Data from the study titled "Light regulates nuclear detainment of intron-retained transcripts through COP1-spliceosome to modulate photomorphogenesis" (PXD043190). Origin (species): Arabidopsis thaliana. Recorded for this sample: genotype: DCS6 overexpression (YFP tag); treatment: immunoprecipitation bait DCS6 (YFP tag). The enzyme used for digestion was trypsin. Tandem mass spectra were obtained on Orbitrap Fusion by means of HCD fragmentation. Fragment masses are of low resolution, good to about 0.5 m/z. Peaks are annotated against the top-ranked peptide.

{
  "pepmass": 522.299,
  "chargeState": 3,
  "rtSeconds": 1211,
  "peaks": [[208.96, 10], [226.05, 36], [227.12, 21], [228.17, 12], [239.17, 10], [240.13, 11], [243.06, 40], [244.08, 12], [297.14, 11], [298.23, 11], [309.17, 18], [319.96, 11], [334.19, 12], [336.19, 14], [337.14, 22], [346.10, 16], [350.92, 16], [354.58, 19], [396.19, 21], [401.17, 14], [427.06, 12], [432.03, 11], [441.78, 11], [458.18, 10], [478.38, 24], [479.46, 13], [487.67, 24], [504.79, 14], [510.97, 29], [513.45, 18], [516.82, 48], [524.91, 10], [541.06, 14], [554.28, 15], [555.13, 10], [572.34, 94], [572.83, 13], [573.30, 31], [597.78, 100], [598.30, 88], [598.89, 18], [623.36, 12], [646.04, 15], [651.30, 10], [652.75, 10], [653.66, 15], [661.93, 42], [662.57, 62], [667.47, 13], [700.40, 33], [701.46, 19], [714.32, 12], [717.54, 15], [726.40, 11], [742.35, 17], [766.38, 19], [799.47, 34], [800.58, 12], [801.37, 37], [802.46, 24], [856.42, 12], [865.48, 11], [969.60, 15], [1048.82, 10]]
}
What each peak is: 346.10 (y_3), 572.34 (y_5), 700.40 (y_6), 350.92 (y_6(2+)), 799.47 (y_7), 969.60 (y_9), 597.78 (y_11(2+)), 661.93 (y_12(2+)), 726.40 (y_13(2+)), 243.06 (b_2), 667.47 (b_6), 334.19 (b_6(2+)), 766.38 (b_7), 865.48 (b_8), 646.04 (b_12(2+)), 458.18 (y_4-NH3), 554.28 (y_5-H2O), 226.05 (b_2-NH3), 701.46 (y_6+i), 800.58 (y_7+i)
Match: NQKPQAVVKPEAQK (firm)
PTMs: none
Matched intensity: 40%
Bonds covered: 10 of 13
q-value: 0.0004
Measured neutral mass: 1563.875 Da
Order taken from the database: P4-Q5, P10-E11, Q13-K14